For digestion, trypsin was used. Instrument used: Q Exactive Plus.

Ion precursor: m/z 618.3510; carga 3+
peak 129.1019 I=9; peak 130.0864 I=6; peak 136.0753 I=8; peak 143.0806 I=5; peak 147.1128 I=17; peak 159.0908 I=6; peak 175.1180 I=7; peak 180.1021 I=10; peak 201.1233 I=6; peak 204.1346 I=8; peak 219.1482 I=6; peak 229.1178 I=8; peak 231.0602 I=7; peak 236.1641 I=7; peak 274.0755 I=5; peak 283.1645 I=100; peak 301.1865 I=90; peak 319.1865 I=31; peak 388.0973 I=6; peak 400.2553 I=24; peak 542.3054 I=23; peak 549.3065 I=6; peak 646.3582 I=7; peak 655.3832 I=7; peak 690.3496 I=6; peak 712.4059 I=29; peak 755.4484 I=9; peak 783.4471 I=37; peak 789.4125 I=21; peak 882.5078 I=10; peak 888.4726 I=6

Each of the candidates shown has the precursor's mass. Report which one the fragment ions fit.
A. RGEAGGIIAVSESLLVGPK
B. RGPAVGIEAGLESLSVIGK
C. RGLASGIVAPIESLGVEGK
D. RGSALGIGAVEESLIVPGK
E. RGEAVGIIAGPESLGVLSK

Best fit: D

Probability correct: 90%
Ions assigned: 147.1128 (y1); 204.1346 (y2); 301.1865 (y3); 400.2553 (y4); 542.3054 (b6); 655.3832 (b7); 712.4059 (b8); 783.4471 (b9); 882.5078 (b10); 129.1019 (y1-H2O); 130.0864 (y1-NH3); 755.4484 (a9); 201.1233 (int SL); 229.1178 (int VE)